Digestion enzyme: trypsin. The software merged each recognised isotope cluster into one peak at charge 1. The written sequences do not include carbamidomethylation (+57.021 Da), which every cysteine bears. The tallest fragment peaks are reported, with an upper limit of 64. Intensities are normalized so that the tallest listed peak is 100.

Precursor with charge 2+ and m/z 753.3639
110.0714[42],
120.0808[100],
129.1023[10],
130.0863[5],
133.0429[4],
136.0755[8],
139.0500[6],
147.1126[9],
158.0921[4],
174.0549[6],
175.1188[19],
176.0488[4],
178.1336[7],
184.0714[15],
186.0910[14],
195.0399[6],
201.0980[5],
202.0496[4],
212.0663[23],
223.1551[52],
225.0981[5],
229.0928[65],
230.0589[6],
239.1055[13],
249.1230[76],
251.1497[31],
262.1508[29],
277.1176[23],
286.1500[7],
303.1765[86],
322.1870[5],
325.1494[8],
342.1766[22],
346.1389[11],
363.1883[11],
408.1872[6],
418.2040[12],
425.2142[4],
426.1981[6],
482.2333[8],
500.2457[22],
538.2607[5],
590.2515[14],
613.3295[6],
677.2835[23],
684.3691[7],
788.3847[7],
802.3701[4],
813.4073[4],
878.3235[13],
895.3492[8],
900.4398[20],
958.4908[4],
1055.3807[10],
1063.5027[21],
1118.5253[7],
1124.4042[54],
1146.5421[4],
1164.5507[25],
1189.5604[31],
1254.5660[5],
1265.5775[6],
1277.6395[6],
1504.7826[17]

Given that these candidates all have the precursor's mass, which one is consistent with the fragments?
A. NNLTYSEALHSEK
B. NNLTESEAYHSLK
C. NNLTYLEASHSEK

Chosen: A (NNLTYSEALHSEK). Compare the matched b and y ions: 12 for A, 6 for B and 9 for C.

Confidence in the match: almost certain
Fragment matches: {"Imm-H": 110.0714, "y1-H2O": 129.1023, "y1-NH3": 130.0863, "Imm-Y": 136.0755, "y1": 147.1126, "a2": 201.0980, "b2-NH3": 212.0663, "b2": 229.0928, "internal ALH": 322.1870, "b3-NH3": 325.1494, "b3": 342.1766, "y3": 363.1883, "b4-H2O": 425.2142, "b4-NH3": 426.1981, "y4-H2O": 482.2333, "y4": 500.2457, "y5": 613.3295, "y6": 684.3691, "y7": 813.4073, "y8": 900.4398, "y9": 1063.5027, "y10-H2O": 1146.5421, "y10": 1164.5507, "y11": 1277.6395}